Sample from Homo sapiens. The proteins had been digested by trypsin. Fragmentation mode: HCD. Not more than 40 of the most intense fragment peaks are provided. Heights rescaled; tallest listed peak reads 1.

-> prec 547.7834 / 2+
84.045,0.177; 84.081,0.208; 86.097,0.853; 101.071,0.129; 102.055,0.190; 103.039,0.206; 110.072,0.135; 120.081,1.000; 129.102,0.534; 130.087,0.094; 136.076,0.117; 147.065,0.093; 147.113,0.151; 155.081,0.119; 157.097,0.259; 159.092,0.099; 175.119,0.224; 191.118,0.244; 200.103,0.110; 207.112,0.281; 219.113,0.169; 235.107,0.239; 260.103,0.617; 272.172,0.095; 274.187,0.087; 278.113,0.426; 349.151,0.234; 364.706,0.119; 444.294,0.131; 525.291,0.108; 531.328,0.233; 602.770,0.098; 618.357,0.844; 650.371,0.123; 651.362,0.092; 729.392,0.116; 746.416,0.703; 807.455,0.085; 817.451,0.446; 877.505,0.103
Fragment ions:
175.119 y1 +R
274.187 y2 +V
444.294 y4 +GL
531.328 y5 +S
618.357 y6 +S
746.416 y7 +Q
817.451 y8 +A
278.113 b2 +(carb)-SF
349.151 b3 +A
729.392 y7-NH3
364.706 y7-H2O++
260.103 b2-H2O
191.118 internal-FA-CO
200.103 internal-AQ
219.113 internal-FA
84.045 imm. Q-NH3
86.097 imm. L/I
101.071 imm. Q
120.081 imm. F
Call: (carb)-SFAQSSGLVR - 0.99
Calculated mass: 1093.5516 Da
Precursor mass error: +0.6 ppm
Intensity explained: 67%
Bonds covered: 7 of 9
Protein: Zinc finger protein with KRAB and SCAN domains 8 (ZKSCAN8, Q15776)